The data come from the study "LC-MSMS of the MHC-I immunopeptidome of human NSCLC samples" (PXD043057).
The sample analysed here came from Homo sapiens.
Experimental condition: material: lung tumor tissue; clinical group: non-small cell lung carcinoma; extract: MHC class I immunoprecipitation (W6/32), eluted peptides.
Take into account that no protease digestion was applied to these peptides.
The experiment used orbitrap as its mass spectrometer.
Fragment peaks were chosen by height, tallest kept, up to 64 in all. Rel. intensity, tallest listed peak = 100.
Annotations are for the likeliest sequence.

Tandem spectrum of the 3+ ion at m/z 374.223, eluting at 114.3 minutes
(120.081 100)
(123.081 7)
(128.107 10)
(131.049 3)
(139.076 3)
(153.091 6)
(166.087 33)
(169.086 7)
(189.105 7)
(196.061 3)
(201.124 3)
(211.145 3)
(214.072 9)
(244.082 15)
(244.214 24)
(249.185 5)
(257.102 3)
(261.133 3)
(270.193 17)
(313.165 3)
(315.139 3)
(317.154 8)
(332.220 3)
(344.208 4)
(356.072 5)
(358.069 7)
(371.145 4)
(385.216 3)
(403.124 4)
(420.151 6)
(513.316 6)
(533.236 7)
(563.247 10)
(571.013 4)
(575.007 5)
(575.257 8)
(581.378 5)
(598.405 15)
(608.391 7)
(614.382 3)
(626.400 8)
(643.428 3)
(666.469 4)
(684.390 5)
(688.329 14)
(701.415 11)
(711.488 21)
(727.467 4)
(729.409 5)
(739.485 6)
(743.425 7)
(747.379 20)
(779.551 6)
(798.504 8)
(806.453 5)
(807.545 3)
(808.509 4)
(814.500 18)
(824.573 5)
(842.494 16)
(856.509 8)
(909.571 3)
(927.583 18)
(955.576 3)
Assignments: 120.081 = imm. F | 166.087 = y1 | 711.488 = a6 | 814.500 = a7 | 927.583 = a8 | 842.494 = b7 | 598.405 = a5 | 626.400 = b5 | 608.391 = b5-H2O | 513.316 = b4 | 739.485 = b6 | 955.576 = b8 | 385.216 = b3 | 201.124 = a2
Putative peptide: VERKLLCLF [0.99]
Mods: none; Theoretical neutral mass: 1119.6474 Da; Explained intensity: 44%; Bonds covered: 6 of 8; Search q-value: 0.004; Stretches of unproven order: V1-R3